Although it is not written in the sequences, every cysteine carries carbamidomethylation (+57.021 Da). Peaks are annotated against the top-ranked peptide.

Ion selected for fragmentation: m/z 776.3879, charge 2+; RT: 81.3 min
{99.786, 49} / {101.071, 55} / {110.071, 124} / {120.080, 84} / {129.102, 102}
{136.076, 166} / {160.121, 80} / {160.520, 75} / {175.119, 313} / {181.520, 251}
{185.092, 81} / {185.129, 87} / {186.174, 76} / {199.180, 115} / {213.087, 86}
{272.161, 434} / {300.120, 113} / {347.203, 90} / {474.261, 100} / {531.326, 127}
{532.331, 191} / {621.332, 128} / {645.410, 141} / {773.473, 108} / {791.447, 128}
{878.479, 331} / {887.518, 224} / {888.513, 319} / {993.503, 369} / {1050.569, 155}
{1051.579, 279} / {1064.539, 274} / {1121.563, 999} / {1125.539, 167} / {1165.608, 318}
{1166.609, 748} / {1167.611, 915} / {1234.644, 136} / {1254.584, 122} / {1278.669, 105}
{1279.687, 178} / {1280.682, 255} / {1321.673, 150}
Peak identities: 175.119 = y1, 474.261 = y4, 621.332 = y5, 791.447 = y7, 878.479 = y8, 993.503 = y9, 1064.539 = y10, 1121.563 = y11, 1234.644 = y12, 1321.673 = y13, 213.087 = b2-H2O, 300.120 = b3-H2O, 120.080 = imm. F
Sequence: ETSLGADSGLFALDR
Certainty: 99%
Could also be: -
Mods: none | Precursor mass error: +2.3 ppm | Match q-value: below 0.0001 | From protein: Formin FRM1 (FRM1, S8F5G6) | Protein's organism: Toxoplasma gondii | Precursor neutral mass: 1550.761 Da | Residues the ladder does not order: E1-T2, G9-L10, A12-D14

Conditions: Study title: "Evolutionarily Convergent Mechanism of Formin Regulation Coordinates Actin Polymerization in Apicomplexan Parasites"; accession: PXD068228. The sample analysed here came from Toxoplasma gondii ME49. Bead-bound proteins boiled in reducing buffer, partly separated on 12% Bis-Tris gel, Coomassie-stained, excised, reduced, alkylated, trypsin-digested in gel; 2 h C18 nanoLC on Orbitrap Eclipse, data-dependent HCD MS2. Conditions of this sample: strain: ME49; extract: in-gel tryptic digest. The protease here was trypsin. The mass spectrometer used for acquisition was Orbitrap Eclipse.